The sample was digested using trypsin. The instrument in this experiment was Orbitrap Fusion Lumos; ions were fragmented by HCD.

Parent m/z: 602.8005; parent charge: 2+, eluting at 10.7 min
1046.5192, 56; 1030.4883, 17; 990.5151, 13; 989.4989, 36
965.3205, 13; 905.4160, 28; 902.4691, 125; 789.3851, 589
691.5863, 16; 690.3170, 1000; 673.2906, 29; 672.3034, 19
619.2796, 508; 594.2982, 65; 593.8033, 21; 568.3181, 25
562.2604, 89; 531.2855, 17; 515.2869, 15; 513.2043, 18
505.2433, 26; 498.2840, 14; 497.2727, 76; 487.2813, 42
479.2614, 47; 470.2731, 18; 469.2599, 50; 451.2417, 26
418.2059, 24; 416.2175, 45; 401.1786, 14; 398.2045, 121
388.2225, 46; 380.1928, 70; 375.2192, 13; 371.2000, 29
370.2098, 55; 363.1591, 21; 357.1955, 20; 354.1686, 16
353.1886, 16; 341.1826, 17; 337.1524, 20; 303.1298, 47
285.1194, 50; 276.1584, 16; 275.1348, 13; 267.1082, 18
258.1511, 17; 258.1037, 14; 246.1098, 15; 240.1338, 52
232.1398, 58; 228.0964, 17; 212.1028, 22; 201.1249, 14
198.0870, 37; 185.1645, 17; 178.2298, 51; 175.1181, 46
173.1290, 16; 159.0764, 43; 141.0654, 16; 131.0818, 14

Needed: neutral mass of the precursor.
Applying (m/z − 1.00728) × 2 yields 1203.586 Da.

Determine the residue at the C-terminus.
Arginine [R].

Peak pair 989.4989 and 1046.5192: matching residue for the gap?
The spacing of 57.0203 matches glycine (G), whose residue mass is 57.0215.

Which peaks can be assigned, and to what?
175.1181 -> y1+; 232.1398 -> y2+; 418.2059 -> y4+; 505.2433 -> y5+; 562.2604 -> y6+; 619.2796 -> y7+; 690.3170 -> y8+; 789.3851 -> y9+; 902.4691 -> y10+; 989.4989 -> y11+; 1046.5192 -> y12+; 159.0764 -> b2+; 303.1298 -> b4+; 416.2175 -> b5+; 515.2869 -> b6+; 1030.4883 -> b13+; 401.1786 -> y4-NH3+; 672.3034 -> y8-H2O+; 673.2906 -> y8-NH3+; 337.1524 -> y8-NH3++; 141.0654 -> b2-H2O+; 198.0870 -> b3-H2O+; 285.1194 -> b4-H2O+; 398.2045 -> b5-H2O+; 497.2727 -> b6-H2O+; 568.3181 -> b7-H2O+; 131.0818 -> a2+; 275.1348 -> a4+; 593.8033 -> precursor-H2O++; 173.1290 -> internal SL-CO; 201.1249 -> internal SL; 228.0964 -> internal TGS-H2O; 246.1098 -> internal TGS

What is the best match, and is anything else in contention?
- GTGSLVAGGSGEGR | confident

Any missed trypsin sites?
No.

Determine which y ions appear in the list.
y1, y2, y4, y5, y6, y7, y8, y9, y10, y11 and y12.

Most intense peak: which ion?
mz=690.3170; ion=y8+; description=the last 8 residues (AGGSGEGR), charge 1+